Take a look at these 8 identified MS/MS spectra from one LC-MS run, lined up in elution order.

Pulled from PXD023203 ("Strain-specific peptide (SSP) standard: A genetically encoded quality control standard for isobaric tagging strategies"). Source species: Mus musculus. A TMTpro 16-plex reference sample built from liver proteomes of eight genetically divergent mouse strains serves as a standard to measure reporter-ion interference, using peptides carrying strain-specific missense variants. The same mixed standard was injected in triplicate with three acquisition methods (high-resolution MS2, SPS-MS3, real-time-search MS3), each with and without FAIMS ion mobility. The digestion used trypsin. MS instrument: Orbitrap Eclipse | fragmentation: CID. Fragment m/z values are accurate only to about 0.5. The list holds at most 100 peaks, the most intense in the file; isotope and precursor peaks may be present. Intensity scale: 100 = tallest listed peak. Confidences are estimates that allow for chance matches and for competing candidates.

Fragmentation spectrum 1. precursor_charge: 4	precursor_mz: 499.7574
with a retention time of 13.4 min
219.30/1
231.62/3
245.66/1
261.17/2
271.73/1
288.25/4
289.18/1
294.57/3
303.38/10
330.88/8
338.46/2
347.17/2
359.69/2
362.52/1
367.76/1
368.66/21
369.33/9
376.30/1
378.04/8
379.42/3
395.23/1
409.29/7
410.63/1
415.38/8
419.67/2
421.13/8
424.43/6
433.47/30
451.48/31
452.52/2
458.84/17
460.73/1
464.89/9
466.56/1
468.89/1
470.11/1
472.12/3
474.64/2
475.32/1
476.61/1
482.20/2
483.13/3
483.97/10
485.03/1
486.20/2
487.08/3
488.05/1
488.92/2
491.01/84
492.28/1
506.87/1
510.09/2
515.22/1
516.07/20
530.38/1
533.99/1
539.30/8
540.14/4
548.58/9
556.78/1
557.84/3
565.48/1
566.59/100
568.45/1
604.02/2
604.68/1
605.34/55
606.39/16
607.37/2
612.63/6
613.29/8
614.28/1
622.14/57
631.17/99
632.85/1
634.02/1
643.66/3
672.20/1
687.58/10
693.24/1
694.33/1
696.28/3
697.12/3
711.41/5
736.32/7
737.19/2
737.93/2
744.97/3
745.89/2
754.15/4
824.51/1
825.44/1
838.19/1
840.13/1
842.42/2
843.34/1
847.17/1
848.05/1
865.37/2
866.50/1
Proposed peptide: (+304.21)-GQDMETEAHQNK(+304.21) (99%)
Bonds covered: 6 of 11; Protein's organism: Mus musculus
Matched peaks: 516.07 y6++ | 566.59 y7++ +T | 378.04 y7+++ | 631.17 y8++ +E | 421.13 y8+++ | 696.28 y9++ +M | 464.89 y9+++ | 754.15 y10++ +D | 605.34 b3 +(+304.21)-GQD | 303.38 b3++ | 736.32 b4 +M | 368.66 b4++ | 865.37 b5 +E | 483.97 b6++ +T | 548.58 b7++ +E | 687.58 y9-H2O++ | 433.47 y1-H2O or b5++ | 451.48 y1 or y5++ | 606.39 b3 M+1 | 737.19 b4 M+1 | 866.50 b5 M+1

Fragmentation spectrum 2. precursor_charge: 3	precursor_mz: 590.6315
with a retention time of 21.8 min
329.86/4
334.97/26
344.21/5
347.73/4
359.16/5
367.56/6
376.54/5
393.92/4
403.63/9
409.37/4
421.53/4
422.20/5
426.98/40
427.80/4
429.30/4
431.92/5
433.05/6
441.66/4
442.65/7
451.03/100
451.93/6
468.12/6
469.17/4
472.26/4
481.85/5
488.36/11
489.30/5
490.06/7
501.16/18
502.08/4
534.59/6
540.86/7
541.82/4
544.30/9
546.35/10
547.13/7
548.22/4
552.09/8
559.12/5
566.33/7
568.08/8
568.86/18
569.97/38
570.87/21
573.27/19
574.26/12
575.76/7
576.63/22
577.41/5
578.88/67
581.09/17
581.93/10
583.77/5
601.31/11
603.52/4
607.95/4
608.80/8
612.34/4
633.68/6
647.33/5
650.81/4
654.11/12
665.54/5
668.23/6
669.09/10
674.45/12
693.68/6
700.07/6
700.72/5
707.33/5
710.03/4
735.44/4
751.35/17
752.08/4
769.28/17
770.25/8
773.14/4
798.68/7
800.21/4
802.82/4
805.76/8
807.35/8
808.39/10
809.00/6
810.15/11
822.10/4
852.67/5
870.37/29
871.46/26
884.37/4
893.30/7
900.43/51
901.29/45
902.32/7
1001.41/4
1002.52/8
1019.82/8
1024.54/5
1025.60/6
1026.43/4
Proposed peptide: (+304.21)-YLSTTPETTHC(+57.02)R (99%)
Bonds covered: 8 of 11; Protein's organism: Mus musculus
Matched peaks: 334.97 y2 +C(+57.02)R | 573.27 y4 +TH | 674.45 y5 +T | 900.43 y7 +PE | 451.03 y7++ | 1001.41 y8 +T | 501.16 y8++ | 552.09 y9++ +T | 468.12 b1 +(+304.21)-Y | 581.09 b2 +L | 668.23 b3 +S | 769.28 b4 +T | 870.37 b5 +T | 751.35 b4-H2O | 770.25 b4 M+1

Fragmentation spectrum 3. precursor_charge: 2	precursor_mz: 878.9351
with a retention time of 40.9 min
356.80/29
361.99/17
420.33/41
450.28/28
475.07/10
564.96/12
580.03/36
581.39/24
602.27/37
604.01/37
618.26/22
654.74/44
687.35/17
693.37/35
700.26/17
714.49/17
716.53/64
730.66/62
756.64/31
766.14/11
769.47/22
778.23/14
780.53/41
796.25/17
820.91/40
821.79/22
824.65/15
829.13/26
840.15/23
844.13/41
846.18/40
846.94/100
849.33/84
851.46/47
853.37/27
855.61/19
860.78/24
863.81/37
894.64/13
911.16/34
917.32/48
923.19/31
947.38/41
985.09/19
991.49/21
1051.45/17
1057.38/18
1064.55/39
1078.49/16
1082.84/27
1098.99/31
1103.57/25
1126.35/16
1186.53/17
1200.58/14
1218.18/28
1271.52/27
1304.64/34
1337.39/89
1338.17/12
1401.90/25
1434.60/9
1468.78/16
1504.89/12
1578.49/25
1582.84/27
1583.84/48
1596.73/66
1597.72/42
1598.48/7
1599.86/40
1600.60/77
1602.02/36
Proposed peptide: (+304.21)-DC(+57.02)LFASQSGSQPR (98%)
Bonds covered: 7 of 12; Protein's organism: Mus musculus
Matched peaks: 846.18 y8 | 917.32 y9 +A | 1064.55 y10 +F | 1337.39 y12 +C(+57.02)L | 420.33 b1 +(+304.21)-D | 580.03 b2 +C(+57.02) | 693.37 b3 +L | 840.15 b4 +F | 911.16 b5 +A | 1126.35 b7 +SQ | 1582.84 b12

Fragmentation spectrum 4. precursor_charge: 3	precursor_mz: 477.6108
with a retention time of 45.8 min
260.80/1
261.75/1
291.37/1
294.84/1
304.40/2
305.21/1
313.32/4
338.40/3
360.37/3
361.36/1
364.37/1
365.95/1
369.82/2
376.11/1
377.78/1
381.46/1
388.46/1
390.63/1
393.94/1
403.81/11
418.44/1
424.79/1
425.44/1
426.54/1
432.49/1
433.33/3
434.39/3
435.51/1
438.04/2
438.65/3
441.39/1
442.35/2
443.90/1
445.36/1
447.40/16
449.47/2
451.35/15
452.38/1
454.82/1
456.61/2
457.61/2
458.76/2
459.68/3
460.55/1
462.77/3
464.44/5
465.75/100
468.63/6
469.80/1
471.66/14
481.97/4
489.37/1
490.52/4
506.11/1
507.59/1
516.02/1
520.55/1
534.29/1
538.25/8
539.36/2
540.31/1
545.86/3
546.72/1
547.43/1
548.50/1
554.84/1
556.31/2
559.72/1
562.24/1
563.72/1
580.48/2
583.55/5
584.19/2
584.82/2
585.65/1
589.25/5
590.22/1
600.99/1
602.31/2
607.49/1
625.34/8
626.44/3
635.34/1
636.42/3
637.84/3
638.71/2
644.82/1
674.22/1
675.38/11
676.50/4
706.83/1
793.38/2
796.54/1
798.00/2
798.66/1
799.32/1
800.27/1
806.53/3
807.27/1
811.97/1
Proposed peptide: (+304.21)-LQEMSSK(+304.21) (90%)
Bonds covered: 4 of 6; Protein's organism: Mus musculus
Matched peaks: 451.35 y1 +K(+304.21) | 538.25 y2 +S | 625.34 y3 +S | 675.38 b3 +(+304.21)-LQE | 806.53 b4 +M | 403.81 b4++ | 447.40 b5++ +S | 433.33 y1-H2O | 471.66 precursor-H2O+++ | 452.38 y1 M+1 | 539.36 y2 M+1 | 626.44 y3 M+1 | 676.50 b3 M+1

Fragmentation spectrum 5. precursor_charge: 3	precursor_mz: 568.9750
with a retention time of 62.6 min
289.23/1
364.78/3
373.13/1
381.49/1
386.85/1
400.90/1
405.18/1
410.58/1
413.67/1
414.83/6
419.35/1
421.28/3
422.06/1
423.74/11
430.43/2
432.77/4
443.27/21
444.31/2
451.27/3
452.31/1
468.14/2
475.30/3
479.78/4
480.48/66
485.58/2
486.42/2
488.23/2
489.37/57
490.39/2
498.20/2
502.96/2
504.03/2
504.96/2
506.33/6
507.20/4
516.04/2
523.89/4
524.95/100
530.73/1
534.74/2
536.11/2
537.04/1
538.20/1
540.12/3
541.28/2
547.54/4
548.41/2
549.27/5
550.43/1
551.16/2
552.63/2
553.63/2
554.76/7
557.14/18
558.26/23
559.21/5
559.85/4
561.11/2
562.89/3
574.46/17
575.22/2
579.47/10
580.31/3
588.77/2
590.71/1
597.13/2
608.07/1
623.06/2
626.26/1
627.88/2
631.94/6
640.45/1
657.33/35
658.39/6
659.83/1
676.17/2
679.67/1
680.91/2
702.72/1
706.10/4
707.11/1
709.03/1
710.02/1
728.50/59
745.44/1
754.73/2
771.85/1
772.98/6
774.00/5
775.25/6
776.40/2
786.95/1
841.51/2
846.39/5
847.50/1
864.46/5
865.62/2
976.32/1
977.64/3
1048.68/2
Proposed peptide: (+304.21)-ELESTIAVDPGNR (99%)
Bonds covered: 6 of 12; Protein's organism: Mus musculus
Matched peaks: 443.27 y4 | 558.26 y5 +D | 657.33 y6 +V | 728.50 y7 +A | 364.78 y7++ | 421.28 y8++ +I | 579.47 y11++ +EST | 864.46 b5 | 977.64 b6 +I | 489.37 b6++ | 1048.68 b7 +A | 524.95 b7++ | 574.46 b8++ +V | 631.94 b9++ +D | 423.74 b5-H2O++ | 480.48 b6-H2O++ | 444.31 y4 M+1 | 559.21 y5 M+1 | 865.62 b5 M+1

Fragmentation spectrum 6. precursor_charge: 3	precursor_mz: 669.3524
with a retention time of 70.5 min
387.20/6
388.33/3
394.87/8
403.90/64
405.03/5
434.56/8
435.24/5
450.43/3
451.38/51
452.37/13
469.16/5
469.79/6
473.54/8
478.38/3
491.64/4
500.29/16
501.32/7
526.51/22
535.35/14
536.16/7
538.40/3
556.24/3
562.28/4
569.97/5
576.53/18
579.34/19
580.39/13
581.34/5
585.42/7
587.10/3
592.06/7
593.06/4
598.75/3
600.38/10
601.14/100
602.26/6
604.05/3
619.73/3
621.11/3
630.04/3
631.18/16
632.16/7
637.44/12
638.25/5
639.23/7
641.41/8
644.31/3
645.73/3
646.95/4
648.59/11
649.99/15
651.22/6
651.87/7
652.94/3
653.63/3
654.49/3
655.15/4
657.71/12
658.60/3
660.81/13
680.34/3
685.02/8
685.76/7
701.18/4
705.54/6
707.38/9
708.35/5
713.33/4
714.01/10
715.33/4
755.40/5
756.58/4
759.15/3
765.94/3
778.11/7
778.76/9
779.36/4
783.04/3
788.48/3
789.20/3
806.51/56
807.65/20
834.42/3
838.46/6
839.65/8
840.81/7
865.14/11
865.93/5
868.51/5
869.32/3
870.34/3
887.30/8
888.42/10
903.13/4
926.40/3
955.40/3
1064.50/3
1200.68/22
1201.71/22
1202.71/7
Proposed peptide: (+304.21)-EYSALSNMPEEK(+304.21) (99%)
Bonds covered: 6 of 11; Protein's organism: Mus musculus
Matched peaks: 451.38 y1 +K(+304.21) | 806.51 y4 +PEE | 403.90 y4++ | 755.40 b4 | 868.51 b5 +L | 535.35 b7++ +SN | 1200.68 b8 +M | 601.14 b8++ | 714.01 b10++ +PE | 778.76 b11++ +E | 579.34 b2-H2O | 526.51 y6++ or b7-H2O++ | 452.37 y1 M+1 | 807.65 y4 M+1

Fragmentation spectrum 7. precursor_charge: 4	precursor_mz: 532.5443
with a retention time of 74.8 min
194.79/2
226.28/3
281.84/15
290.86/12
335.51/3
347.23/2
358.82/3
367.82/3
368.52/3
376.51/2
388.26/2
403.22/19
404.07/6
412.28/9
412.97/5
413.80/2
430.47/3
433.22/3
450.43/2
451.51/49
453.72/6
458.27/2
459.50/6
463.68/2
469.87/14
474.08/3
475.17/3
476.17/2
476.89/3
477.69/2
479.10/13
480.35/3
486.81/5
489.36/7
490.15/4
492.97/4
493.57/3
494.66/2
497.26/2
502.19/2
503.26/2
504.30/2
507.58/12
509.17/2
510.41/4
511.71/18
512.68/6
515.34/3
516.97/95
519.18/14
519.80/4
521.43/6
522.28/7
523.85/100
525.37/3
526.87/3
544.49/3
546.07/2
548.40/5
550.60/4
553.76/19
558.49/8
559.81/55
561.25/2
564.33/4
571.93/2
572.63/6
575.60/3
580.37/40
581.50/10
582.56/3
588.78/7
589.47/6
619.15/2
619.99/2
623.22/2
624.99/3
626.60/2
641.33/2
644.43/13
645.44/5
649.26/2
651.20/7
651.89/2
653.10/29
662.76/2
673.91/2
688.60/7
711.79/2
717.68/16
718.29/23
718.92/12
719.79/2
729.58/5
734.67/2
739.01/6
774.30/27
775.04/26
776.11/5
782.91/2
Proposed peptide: (+304.21)-AGMSTAQAQHFLEK(+304.21) (99%)
Bonds covered: 7 of 13; Protein's organism: Mus musculus
Matched peaks: 451.51 y1 +K(+304.21) | 580.37 y2 +E | 290.86 y2++ | 653.10 y8++ | 564.33 b3 +(+304.21)-AGM | 511.71 b8++ | 644.43 b10++ +QH | 718.29 b11++ +F | 774.30 b12++ +L | 581.50 y2 M+1

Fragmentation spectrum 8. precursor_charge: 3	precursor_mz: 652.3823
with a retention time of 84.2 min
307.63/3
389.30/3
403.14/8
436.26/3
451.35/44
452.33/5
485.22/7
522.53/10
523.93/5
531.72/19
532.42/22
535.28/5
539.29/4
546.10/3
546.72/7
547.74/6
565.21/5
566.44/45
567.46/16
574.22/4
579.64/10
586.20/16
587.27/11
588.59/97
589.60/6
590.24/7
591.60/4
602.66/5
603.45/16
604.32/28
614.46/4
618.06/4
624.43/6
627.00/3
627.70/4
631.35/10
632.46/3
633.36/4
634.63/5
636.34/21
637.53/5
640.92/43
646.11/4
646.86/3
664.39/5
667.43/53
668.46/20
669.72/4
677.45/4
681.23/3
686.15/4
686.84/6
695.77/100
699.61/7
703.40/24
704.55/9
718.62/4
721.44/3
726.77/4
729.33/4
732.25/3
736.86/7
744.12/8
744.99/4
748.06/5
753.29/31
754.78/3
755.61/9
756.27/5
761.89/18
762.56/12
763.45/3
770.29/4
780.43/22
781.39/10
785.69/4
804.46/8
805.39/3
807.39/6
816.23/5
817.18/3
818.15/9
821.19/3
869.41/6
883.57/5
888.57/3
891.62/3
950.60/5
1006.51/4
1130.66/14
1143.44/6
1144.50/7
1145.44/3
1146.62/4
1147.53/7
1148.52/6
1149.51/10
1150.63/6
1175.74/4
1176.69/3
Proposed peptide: (+304.21)-DAVITSNGLLTDK(+304.21) (99%)
Bonds covered: 10 of 12; Protein's organism: Mus musculus
Matched peaks: 451.35 y1 +K(+304.21) | 566.44 y2 +D | 667.43 y3 +T | 780.43 y4 +L | 950.60 y6 +GL | 590.24 b3 +(+304.21)-DAV | 703.40 b4 +I | 804.46 b5 +T | 891.62 b6 +S | 531.72 b8++ +NG | 1175.74 b9 +L | 588.59 b9++ | 695.77 b11++ +LT | 753.29 b12++ +D | 762.56 y4-H2O | 579.64 b9-H2O++ | 744.12 b12-H2O++ | 452.33 y1 M+1 | 567.46 y2 M+1 | 668.46 y3 M+1 | 704.55 b4 M+1 | 781.39 y4 M+1 | 805.39 b5 M+1 | 1176.69 b9 M+1